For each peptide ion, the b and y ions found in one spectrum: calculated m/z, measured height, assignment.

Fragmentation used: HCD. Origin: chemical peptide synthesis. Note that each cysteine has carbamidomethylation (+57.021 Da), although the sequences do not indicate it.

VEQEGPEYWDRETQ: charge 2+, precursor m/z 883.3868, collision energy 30
147.076 33 y1
229.118 45 b2
248.124 17 y2
357.177 45 b3
486.219 19 b4
533.268 33 y4
543.241 9 b5
612.270 10 y9^2
648.295 34 y5
769.336 7 b7
834.374 66 y6
997.437 40 y7
1126.480 7 y8
1223.533 67 y9
1280.554 100 y10
1409.597 31 y11
1537.655 8 y12

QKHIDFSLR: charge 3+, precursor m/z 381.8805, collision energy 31
175.119 37 y1
188.121 2 y3^2
257.161 2 b2
261.655 4 y4^2
288.203 35 y2
375.235 100 y3
394.220 7 b3
444.240 10 y7^2
508.288 2 y8^2
522.303 83 y4
637.330 62 y5
750.414 9 y6
887.473 2 y7

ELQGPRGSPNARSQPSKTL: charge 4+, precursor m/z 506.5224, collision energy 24
132.102 1 y1
233.150 4 y2
243.134 2 b2
400.223 13 y11^3
494.283 2 y9^2
500.274 1 y14^3
532.625 10 y15^3
551.304 4 y10^2
551.632 100 y16^3
594.319 29 y17^3
599.831 22 y11^2
632.013 2 y18^3
671.857 2 y13^2

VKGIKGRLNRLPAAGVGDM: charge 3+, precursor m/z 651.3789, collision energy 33
150.058 31 y1
228.171 8 b2
265.085 13 y2
285.192 1 b3
322.107 4 y3
561.865 2 b10^2
702.452 5 b13^2
713.883 5 y14^2
717.324 2 y8
737.970 4 b14^2
766.481 19 b15^2
777.930 11 y15^2
816.015 14 b16^2
834.472 6 y16^2
844.526 18 b17^2
862.983 100 y17^2
902.039 36 b18^2
927.031 8 y18^2

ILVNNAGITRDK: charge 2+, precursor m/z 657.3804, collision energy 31
147.113 18 y1
227.175 100 b2
262.140 5 y2
326.244 11 b3
418.241 5 y3
437.741 5 y8^2
440.287 3 b4
494.762 26 y9^2
519.289 18 y4
544.296 55 y10^2
554.330 3 b5
600.838 34 y11^2
625.367 3 b6
689.394 54 y6
760.431 31 y7
874.474 31 y8
988.517 71 y9
1087.585 54 y10
1167.648 3 b11
1200.670 6 y11

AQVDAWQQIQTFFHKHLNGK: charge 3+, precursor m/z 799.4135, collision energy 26
147.113 3 y1
200.103 66 b2
204.134 1 y2
299.171 11 b3
318.177 3 y3
414.198 4 b4
431.261 3 y4
485.235 6 b5
568.320 4 y5
671.315 4 b6
696.415 2 y6
735.404 5 y12^2
799.434 100 y13^2
833.474 4 y7
863.463 14 y14^2
927.432 2 b8
956.502 25 y15^2
980.542 3 y8
992.021 23 y16^2
1040.516 7 b9
1049.535 59 y17^2
1099.069 70 y18^2
1127.611 2 y9
1168.575 1 b10
1228.659 1 y10
1356.717 3 y11